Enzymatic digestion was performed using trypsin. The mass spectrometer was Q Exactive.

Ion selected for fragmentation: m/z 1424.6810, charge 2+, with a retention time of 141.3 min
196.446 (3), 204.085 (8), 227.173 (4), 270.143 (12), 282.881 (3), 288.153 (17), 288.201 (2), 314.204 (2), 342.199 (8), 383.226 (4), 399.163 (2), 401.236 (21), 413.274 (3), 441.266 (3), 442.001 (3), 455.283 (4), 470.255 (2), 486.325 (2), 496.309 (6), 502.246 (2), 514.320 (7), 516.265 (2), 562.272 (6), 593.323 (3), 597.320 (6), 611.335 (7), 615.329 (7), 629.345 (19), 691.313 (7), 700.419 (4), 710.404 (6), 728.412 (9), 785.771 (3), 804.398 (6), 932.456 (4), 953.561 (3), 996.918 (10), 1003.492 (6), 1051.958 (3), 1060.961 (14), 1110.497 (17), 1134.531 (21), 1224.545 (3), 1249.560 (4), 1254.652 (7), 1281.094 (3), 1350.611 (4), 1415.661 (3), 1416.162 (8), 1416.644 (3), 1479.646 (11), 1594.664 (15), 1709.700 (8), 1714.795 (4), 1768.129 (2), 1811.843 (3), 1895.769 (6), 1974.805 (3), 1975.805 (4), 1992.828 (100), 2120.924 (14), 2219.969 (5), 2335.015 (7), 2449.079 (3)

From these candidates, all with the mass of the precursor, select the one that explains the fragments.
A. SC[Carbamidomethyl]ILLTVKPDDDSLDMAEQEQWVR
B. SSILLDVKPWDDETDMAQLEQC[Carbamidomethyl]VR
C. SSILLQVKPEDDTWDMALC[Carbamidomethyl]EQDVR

SSILLDVKPWDDETDMAQLEQC[Carbamidomethyl]VR, choice B.

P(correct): 0.99
Annotated peaks: y4 (562.272); y5 (691.313); y6 (804.398); y7 (932.456); y8 (1003.492); y9 (1134.531); y10 (1249.560); y11 (1350.611); y12 (1479.646); y13 (1594.664); y14 (1709.700); y15 (1895.769); y16 (1992.828); y16^2+ (996.918); y17 (2120.924); y17^2+ (1060.961); y18 (2219.969); y18^2+ (1110.497); y19 (2335.015); y20^2+ (1224.545); y21^2+ (1281.094); b3 (288.153); b4 (401.236); b5 (514.320); b6 (629.345); b7 (728.412); b9 (953.561); b11 (1254.652); b15 (1714.795); y16-18 (1974.805); y16-17 (1975.805); y17-18^2+ (1051.958); b3-18 (270.143); b4-18 (383.226); b5-18 (496.309); b6-18 (611.335); b7-18 (710.404); a5 (486.325); a7 (700.419); prec-18^2+ (1415.661); prec-17^2+ (1416.162); internal IL (227.173); internal SIL (314.204); internal LLD (342.199); internal PWD (399.163); internal LLDV (441.266); internal ILLD (455.283)